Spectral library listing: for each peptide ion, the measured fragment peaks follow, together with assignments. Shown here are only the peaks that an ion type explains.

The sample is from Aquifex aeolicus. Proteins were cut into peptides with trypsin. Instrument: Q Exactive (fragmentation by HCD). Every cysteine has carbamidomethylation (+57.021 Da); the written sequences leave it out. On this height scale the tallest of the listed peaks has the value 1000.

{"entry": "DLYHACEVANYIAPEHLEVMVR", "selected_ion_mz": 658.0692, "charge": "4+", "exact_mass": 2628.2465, "peaks": {"590.810": [1000, "y10²⁺"], "555.292": [994, "y9²⁺"], "889.349": [715, "b7"], "1109.577": [640, "y9"], "201.123": [439, "a2"], "988.417": [404, "b8"], "442.244": [369, "y7²⁺"], "185.128": [334, "IA internal"], "229.118": [311, "b2"], "746.423": [302, "y6"], "1180.612": [283, "y10"], "633.338": [267, "y5"], "300.154": [243, "EVA internal"], "1173.498": [242, "b10"], "647.353": [240, "y11²⁺"], "157.133": [238, "IA-CO internal"], "883.480": [227, "y7"], "760.302": [197, "b6"], "250.118": [188, "NY-CO internal"], "278.113": [179, "NY internal"], "600.278": [177, "b5"], "175.119": [161, "y1"]}}
Estimated confidence: firm

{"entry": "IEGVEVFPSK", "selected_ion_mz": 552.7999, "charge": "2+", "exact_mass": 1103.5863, "peaks": {"862.467": [1000, "y8"], "331.198": [980, "y3"], "215.139": [883, "a2"], "243.134": [543, "b2"], "991.508": [470, "y9"], "478.267": [408, "y4"], "706.380": [359, "y6"], "300.155": [268, "b3"], "385.207": [164, "GVEV internal"], "286.140": [141, "EGV internal"], "313.187": [126, "y3-H2O"], "234.145": [116, "y2"], "577.335": [107, "y5"], "973.494": [103, "y9-H2O"]}}
Estimated confidence: firm

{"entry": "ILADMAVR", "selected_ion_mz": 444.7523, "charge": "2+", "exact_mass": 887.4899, "peaks": {"662.328": [1000, "y6"], "199.180": [559, "a2"], "775.411": [352, "y7"], "476.264": [312, "y4"], "227.175": [188, "b2"], "591.291": [176, "y5"], "175.119": [124, "y1"], "345.224": [37, "y3"], "389.147": [33, "ADMA internal"], "318.111": [33, "ADM internal"], "157.133": [23, "LA-CO internal"], "257.160": [21, "y2-NH3"], "328.197": [17, "y3-NH3"], "645.305": [16, "y6-NH3"], "644.320": [15, "y6-H2O"], "300.154": [15, "LAD internal"], "158.092": [15, "y1-NH3"], "185.128": [14, "LA internal"], "274.188": [12, "y2"]}}
Estimated confidence: firm

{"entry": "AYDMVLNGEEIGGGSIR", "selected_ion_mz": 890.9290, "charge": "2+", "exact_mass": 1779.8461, "peaks": {"350.135": [1000, "b3"], "1201.615": [924, "y12"], "1088.533": [728, "y11"], "974.487": [562, "y10"], "546.299": [414, "y6"], "1300.684": [246, "y13"], "788.429": [214, "y8"], "580.243": [207, "b5"], "1184.598": [155, "y12-NH3"], "917.477": [153, "y9"], "481.175": [152, "b4"], "175.118": [144, "y1"], "659.389": [116, "y7"], "346.145": [103, "DMV internal"], "247.073": [100, "DM internal"], "207.113": [96, "a2"], "288.203": [94, "y2"], "203.120": [94, "MV-CO internal"], "235.108": [90, "b2"], "552.245": [87, "a5"], "258.145": [77, "GSI internal"], "231.115": [77, "MV internal"], "171.112": [76, "IG internal"]}}
Estimated confidence: firm

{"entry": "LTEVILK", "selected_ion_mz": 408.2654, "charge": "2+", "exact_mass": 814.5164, "peaks": {"702.439": [1000, "y6"], "601.392": [537, "y5"], "260.197": [447, "y2"], "187.144": [441, "a2"], "330.166": [360, "TEV internal"], "215.139": [268, "b2"], "373.281": [255, "y3"], "472.349": [233, "y4"], "443.251": [215, "b4"], "342.202": [193, "EVI internal"], "229.119": [183, "EV internal"], "199.181": [167, "IL-CO internal"], "231.097": [157, "TE internal"], "197.128": [122, "b2-H2O"], "583.381": [79, "y5-H2O"], "201.123": [68, "EV-CO internal"], "684.427": [62, "y6-H2O"], "326.170": [58, "b3-H2O"], "227.175": [57, "IL internal"], "242.186": [56, "y2-H2O"], "213.159": [55, "VI internal"], "425.239": [52, "b4-H2O"], "203.103": [52, "TE-CO internal"], "415.254": [48, "a4"], "556.335": [46, "b5"], "185.165": [42, "VI-CO internal"]}}
Estimated confidence: firm

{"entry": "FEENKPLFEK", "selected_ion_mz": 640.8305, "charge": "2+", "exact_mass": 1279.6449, "peaks": {"249.123": [1000, "a2"], "633.361": [978, "y5"], "277.118": [737, "b2"], "1004.542": [731, "y8"], "875.500": [364, "y7"], "423.224": [270, "y3"], "558.289": [254, "y9-H2O²⁺"], "258.145": [237, "y2-H2O"], "493.768": [227, "y8-H2O²⁺"], "761.455": [222, "y6"], "276.156": [218, "y2"], "632.315": [199, "p-NH3²⁺"], "567.293": [194, "y9²⁺"], "1133.582": [190, "y9"], "502.774": [169, "y8²⁺"], "986.530": [160, "y8-H2O"], "615.349": [148, "y5-H2O"], "1134.548": [138, "b9"]}}
Estimated confidence: firm